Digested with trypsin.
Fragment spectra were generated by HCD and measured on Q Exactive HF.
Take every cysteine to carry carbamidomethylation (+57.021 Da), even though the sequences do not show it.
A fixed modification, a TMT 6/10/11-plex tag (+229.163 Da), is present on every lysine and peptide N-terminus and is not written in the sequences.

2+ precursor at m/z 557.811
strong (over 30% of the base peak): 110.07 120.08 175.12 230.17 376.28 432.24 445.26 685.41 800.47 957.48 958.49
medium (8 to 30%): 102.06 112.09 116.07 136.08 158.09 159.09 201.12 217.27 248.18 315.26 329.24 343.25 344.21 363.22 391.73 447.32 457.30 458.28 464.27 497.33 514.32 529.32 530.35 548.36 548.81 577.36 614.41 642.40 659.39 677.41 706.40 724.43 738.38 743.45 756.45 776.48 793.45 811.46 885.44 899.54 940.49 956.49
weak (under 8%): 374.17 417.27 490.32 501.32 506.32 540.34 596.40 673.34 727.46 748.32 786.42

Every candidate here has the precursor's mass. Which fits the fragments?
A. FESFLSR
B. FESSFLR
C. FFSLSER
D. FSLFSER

D, peptide FSLFSER. Ion matches (b and y): 3 for A, 3 for B, 5 for C and 7 for D.

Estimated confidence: 0.99
Interpreted peaks: y1 = 175.12, whole tag = 230.17, Imm-F = 120.08, b3 = 577.36, b4 = 724.43, y1-17 = 158.09, Imm-E = 102.06, b6 = 940.49, y6 = 738.38, Imm-R-17 = 112.09, b5 = 811.46, b5-18 = 793.45, b2 = 464.27, p-18(2+) = 548.81, y3-17 = 374.17